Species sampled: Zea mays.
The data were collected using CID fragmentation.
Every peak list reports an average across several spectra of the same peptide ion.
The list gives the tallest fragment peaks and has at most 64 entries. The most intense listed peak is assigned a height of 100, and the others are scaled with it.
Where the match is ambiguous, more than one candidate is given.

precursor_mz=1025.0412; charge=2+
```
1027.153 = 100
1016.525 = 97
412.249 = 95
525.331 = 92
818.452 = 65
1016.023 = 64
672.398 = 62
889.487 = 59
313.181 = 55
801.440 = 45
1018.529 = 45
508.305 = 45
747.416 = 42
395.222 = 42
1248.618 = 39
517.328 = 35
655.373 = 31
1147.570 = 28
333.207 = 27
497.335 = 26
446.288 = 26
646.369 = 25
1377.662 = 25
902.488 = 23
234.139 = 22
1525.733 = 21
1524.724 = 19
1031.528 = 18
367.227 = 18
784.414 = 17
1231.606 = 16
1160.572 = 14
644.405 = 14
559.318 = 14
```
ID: QALVLFETEEAATEALVSK
Assignment confidence: very strong
Close rivals: n/a
Modifications: none; Monoisotopic mass: 2048.0678 Da; Order not shown by the fragments: Q1-L3, S18-K19
Peak assignments: 234.139 is y2, 313.181 is b3, 333.207 is y3, 395.222 is b4-NH3, 412.249 is b4, 446.288 is y4, 497.335 is a5, 508.305 is b5-NH3, 517.328 is y5, 525.331 is b5, 644.405 is a6, 646.369 is y6, 655.373 is b6-NH3, 672.398 is b6, 747.416 is y7, 784.414 is b7-NH3, 801.440 is b7, 818.452 is y8, 889.487 is y9, 902.488 is b8, 1016.023 is precursor-H2O++, 1016.525 is precursor-H2O++ iso1, 1018.529 is y10, 1031.528 is b9, 1147.570 is y11, 1160.572 is b10, 1231.606 is b11, 1248.618 is y12, 1377.662 is y13, 1524.724 is y14, 1525.733 is y14 iso1